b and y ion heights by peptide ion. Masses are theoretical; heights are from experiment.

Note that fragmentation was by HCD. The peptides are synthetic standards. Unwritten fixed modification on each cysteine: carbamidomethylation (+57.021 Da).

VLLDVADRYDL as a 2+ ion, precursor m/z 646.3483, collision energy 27
132.102	2	y1+
213.160	91	b2+
247.129	5	y2+
326.244	9	b3+
426.217	2	y7++
441.271	20	b4+
540.272	9	y9++
566.293	5	y4+
580.801	4	b10++
596.814	3	y10++
681.320	16	y5+
752.357	54	y6+
851.426	33	y7+
882.504	4	b8+
966.453	64	y8+
1045.568	7	b9+
1079.537	100	y9+
1160.595	4	b10+
1192.621	11	y10+

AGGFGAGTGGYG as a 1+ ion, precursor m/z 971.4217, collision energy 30
186.087	24	b3+
239.103	65	y2+
296.124	30	y3+
333.156	30	b4+
353.146	38	y4+
390.177	92	b5+
454.193	83	y5+
461.214	66	b6+
511.215	100	y6+
518.236	38	b7+
582.252	49	y7+
619.283	27	b8+
639.273	35	y8+

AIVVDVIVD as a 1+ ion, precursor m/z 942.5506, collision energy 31
185.128	24	b2+
233.113	5	y2+
284.197	56	b3+
383.265	21	b4+
498.292	100	b5+
597.361	62	b6+
710.445	9	b7+

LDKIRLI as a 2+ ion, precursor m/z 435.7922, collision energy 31
132.102	13	y1+
229.118	13	b2+
245.186	5	y2+
313.703	5	b5++
321.737	32	y5++
357.213	3	b3+
370.245	12	b6++
379.250	49	y6++
401.287	31	y3+
470.297	4	b4+
514.371	89	y4+
626.398	7	b5+
642.466	88	y5+
739.482	7	b6+
757.493	100	y6+